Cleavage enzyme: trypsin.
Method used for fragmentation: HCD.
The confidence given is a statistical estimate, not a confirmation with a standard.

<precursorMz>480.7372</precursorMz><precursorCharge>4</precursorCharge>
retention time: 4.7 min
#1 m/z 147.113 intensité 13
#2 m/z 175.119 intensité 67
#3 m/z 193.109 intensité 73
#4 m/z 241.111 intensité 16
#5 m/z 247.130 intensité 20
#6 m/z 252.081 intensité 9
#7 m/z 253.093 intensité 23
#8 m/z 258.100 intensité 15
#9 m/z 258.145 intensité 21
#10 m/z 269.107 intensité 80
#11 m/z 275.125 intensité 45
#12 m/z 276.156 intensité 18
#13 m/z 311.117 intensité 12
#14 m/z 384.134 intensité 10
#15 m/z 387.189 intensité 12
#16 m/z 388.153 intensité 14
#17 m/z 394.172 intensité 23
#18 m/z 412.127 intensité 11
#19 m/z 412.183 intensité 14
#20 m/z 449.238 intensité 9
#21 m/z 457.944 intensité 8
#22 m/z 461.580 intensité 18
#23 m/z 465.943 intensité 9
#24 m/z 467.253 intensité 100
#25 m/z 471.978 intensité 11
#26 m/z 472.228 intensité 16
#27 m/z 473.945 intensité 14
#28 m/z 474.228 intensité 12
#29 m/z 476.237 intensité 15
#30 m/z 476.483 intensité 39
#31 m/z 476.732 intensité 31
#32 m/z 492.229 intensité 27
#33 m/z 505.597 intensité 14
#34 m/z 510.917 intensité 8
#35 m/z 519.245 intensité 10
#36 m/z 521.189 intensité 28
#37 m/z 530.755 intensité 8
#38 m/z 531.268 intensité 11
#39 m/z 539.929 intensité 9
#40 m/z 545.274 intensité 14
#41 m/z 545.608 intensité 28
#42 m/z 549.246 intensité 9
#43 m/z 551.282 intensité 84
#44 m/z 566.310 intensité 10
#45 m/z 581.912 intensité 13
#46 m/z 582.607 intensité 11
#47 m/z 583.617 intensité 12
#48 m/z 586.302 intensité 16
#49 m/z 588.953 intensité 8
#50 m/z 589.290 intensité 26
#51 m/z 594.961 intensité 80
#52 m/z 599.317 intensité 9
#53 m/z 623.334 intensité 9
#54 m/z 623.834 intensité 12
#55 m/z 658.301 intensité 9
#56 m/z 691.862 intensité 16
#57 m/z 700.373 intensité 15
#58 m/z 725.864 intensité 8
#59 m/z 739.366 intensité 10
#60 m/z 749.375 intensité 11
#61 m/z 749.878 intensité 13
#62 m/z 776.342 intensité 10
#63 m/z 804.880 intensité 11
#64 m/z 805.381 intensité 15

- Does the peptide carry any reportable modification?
  Negative.

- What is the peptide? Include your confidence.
  HMHDHNHRLRHHHR, 98%

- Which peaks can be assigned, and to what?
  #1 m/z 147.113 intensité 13 ?
#2 m/z 175.119 intensité 67 y1
#3 m/z 193.109 intensité 73 ?
#4 m/z 241.111 intensité 16 a2
#5 m/z 247.130 intensité 20 int HH-28
#6 m/z 252.081 intensité 9 ?
#7 m/z 253.093 intensité 23 int HD
#8 m/z 258.100 intensité 15 b6^3
#9 m/z 258.145 intensité 21 ?
#10 m/z 269.107 intensité 80 b2
#11 m/z 275.125 intensité 45 int HH
#12 m/z 276.156 intensité 18 ?
#13 m/z 311.117 intensité 12 ?
#14 m/z 384.134 intensité 10 int MHD
#15 m/z 387.189 intensité 12 ?
#16 m/z 388.153 intensité 14 b3-18
#17 m/z 394.172 intensité 23 ?
#18 m/z 412.127 intensité 11 ?
#19 m/z 412.183 intensité 14 int HHH
#20 m/z 449.238 intensité 9 y3
#21 m/z 457.944 intensité 8 ?
#22 m/z 461.580 intensité 18 ?
#23 m/z 465.943 intensité 9 ?
#24 m/z 467.253 intensité 100 y10^3
#25 m/z 471.978 intensité 11 ?
#26 m/z 472.228 intensité 16 ?
#27 m/z 473.945 intensité 14 ?
#28 m/z 474.228 intensité 12 ?
#29 m/z 476.237 intensité 15 precursor-18^4
#30 m/z 476.483 intensité 39 precursor-17^4
#31 m/z 476.732 intensité 31 precursor-17^4 13C
#32 m/z 492.229 intensité 27 ?
#33 m/z 505.597 intensité 14 y11^3
#34 m/z 510.917 intensité 8 ?
#35 m/z 519.245 intensité 10 ?
#36 m/z 521.189 intensité 28 b4
#37 m/z 530.755 intensité 8 ?
#38 m/z 531.268 intensité 11 ?
#39 m/z 539.929 intensité 9 ?
#40 m/z 545.274 intensité 14 ?
#41 m/z 545.608 intensité 28 ?
#42 m/z 549.246 intensité 9 ?
#43 m/z 551.282 intensité 84 y12^3
#44 m/z 566.310 intensité 10 y8-17^2
#45 m/z 581.912 intensité 13 ?
#46 m/z 582.607 intensité 11 b13^3
#47 m/z 583.617 intensité 12 ?
#48 m/z 586.302 intensité 16 y4
#49 m/z 588.953 intensité 8 ?
#50 m/z 589.290 intensité 26 ?
#51 m/z 594.961 intensité 80 y13^3
#52 m/z 599.317 intensité 9 ?
#53 m/z 623.334 intensité 9 y9-17^2
#54 m/z 623.834 intensité 12 y9-17^2 13C
#55 m/z 658.301 intensité 9 ?
#56 m/z 691.862 intensité 16 y10-17^2
#57 m/z 700.373 intensité 15 y10^2
#58 m/z 725.864 intensité 8 ?
#59 m/z 739.366 intensité 10 ?
#60 m/z 749.375 intensité 11 y11-17^2
#61 m/z 749.878 intensité 13 y11-17^2 13C
#62 m/z 776.342 intensité 10 ?
#63 m/z 804.880 intensité 11 b12^2
#64 m/z 805.381 intensité 15 b12^2 13C